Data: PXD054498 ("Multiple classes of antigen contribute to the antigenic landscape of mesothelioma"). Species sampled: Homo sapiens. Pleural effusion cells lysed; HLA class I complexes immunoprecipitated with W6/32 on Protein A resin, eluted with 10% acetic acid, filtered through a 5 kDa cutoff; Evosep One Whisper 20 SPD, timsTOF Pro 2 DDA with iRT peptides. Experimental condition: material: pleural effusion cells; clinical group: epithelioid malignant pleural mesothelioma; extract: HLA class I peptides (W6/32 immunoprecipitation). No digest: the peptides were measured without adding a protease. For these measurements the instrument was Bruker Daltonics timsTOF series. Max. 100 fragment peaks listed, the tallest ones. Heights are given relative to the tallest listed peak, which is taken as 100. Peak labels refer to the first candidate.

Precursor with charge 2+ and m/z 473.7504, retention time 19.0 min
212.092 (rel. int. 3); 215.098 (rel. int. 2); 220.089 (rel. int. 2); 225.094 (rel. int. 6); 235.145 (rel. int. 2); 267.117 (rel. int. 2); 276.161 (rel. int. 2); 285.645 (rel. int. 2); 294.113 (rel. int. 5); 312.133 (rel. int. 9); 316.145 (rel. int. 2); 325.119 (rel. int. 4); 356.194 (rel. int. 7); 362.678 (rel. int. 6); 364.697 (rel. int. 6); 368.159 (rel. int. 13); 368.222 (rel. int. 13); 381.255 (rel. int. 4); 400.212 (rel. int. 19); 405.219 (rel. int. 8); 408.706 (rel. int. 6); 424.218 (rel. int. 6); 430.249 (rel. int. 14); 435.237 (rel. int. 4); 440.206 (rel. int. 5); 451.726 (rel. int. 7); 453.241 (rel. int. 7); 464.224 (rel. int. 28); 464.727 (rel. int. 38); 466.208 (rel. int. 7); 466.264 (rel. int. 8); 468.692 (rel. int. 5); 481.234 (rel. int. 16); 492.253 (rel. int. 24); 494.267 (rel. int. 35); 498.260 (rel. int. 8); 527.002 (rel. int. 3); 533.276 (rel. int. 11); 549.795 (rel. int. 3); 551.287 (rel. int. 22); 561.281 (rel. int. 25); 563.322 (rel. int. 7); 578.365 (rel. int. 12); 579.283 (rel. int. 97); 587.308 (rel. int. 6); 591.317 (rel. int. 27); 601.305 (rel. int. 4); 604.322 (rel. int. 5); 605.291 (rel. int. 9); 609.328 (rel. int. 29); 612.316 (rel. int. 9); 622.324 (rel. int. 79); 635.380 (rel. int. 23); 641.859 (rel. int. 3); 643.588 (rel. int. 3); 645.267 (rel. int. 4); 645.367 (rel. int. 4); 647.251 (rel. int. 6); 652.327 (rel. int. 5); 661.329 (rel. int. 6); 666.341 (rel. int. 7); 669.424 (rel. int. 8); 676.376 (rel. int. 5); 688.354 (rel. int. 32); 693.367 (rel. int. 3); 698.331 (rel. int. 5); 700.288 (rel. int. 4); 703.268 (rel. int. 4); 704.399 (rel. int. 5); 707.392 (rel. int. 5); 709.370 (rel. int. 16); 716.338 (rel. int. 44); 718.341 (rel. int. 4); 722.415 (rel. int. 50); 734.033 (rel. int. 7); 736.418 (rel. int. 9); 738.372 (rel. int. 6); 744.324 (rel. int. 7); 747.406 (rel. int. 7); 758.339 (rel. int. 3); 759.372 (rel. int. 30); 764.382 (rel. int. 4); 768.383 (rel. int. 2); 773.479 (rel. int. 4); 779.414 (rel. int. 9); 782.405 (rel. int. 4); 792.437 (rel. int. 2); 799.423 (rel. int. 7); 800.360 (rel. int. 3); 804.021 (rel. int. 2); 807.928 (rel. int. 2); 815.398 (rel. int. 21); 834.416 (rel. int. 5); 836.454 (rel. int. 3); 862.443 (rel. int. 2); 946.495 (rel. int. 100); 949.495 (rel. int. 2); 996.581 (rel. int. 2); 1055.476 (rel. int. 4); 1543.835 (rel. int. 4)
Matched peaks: y3 +HVL 368.222 | y5 +PI 578.365 | y6 +G 635.380 | y7 +S 722.415 | y8++ +H 430.249 | b2 +SH 225.094 | b3 +S 312.133 | b5 +GP 466.208 | b6 +I 579.283 | b7 +H 716.338 | b8 +V 815.398 | y7-H2O 704.399 | b3-H2O 294.113 | b6-H2O 561.281 | b7-H2O 698.331 | a6 551.287 | a7 688.354 | prec 946.495 | internal GPIH 405.219
Proposed sequence: SHSGPIHVL 90%
Calculated monoisotopic mass: 945.5032 Da
Precursor mass error: -17.9 ppm
Cleavages seen: 8 of 8
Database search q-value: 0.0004
From protein: Transcription factor E2F5 (E2F5, Q15329)
Precursor neutral mass: 945.486 Da